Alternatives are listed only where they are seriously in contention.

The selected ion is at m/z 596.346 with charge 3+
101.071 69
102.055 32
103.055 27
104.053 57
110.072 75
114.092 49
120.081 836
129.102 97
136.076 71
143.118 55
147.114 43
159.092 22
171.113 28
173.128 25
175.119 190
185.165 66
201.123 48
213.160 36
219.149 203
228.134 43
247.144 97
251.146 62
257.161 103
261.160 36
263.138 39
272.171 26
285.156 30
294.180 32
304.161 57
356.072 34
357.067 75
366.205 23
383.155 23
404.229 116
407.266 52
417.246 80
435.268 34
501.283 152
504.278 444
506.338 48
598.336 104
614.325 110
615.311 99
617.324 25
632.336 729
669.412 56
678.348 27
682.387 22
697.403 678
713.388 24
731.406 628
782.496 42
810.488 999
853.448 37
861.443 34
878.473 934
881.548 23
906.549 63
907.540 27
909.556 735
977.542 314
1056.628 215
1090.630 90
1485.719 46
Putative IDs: {"KGFAPPVLVFVQSIER": 0.99}
Molecular formula: C85H135N21O21
Calculated monoisotopic mass: 1786.0141 Da
Matched intensity: 88%
Cleavages seen: 12 of 15
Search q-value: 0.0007
Protein: Probable ATP-dependent RNA helicase DDX52 (DDX52, Q5F3Y6)
Protein positions: 403-418
Organism: Gallus gallus
Observed mass: 1786.016 Da
Order not shown by the fragments: K1-A4
Fragment ions: [(810.488, "b8"), (878.473, "y7"), (120.081, "imm F"), (909.556, "b9"), (632.336, "y5"), (697.403, "b7"), (731.406, "y6"), (504.278, "y4"), (977.542, "y8"), (1056.628, "b10"), (219.149, "internal VF-CO"), (175.119, "y1"), (501.283, "b5"), (404.229, "b4"), (614.325, "y5-H2O"), (598.336, "b6"), (615.311, "y5-NH3"), (247.144, "internal VF"), (1090.630, "y9"), (417.246, "y3"), (101.071, "imm Q"), (185.165, "internal VL-CO"), (251.146, "b5²⁺"), (304.161, "y2"), (669.412, "a7"), (407.266, "internal PPVL"), (201.123, "internal SI"), (506.338, "internal PPVLV"), (228.134, "internal VQ"), (782.496, "a8"), (213.160, "internal VL"), (861.443, "y7-NH3"), (102.055, "imm E"), (294.180, "internal PPV"), (173.128, "internal SI-CO"), (713.388, "y6-H2O"), (366.205, "y6²⁺")]

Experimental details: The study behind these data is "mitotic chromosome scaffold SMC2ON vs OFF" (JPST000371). The sample comes from Gallus gallus. The sample was digested using trypsin. Measurements were performed with LTQ Orbitrap Velos as the instrument.